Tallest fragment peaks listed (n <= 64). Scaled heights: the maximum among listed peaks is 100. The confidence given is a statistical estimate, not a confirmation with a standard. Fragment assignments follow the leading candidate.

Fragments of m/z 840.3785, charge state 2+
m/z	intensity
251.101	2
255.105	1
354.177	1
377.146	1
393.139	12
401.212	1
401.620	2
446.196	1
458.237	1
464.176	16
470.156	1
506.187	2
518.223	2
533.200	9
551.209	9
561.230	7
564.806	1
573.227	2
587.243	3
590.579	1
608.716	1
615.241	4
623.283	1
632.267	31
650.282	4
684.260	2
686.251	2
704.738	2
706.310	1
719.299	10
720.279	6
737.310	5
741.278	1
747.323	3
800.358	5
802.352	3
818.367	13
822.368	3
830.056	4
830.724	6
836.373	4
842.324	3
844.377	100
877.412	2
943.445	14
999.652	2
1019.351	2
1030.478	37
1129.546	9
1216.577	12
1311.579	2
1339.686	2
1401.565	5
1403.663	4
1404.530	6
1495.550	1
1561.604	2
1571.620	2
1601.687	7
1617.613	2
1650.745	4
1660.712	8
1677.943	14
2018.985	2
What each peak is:
401.21 → y3
458.24 → y4
747.32 → y7
844.38 → y8
943.45 → y9
1030.48 → y10
1129.55 → y11
1216.58 → y12
393.14 → b3
464.18 → b4
551.21 → b5
650.28 → b6
737.31 → b7
836.37 → b8
533.20 → b5-H2O
632.27 → b6-H2O
719.30 → b7-H2O
720.28 → b7-NH3
818.37 → b8-H2O
251.10 → a2
Proposed peptides:
1. DYNASVSVPDSSGPER | very high
Elemental formula: C69H106N20O29
Calculated monoisotopic mass: 1678.7435 Da
Matched intensity: 69%
Bond coverage: 9 of 15
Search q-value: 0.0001
Protein: Heterogeneous nuclear ribonucleoprotein K (Hnrnpk, P61979)
Species: Mus musculus
Measured neutral mass: 1678.742 Da

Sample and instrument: The sample was obtained from Mus musculus. Experimental condition: treatment: proximity-dependent biotinylation of Lima1 interactors; extract: anti-biotin antibody enrichment of biotinylated peptides. The enzyme used for digestion was trypsin. Source instrument: timsTOF Pro. Where isotope peaks gave a fragment's charge, it was converted to its singly charged m/z.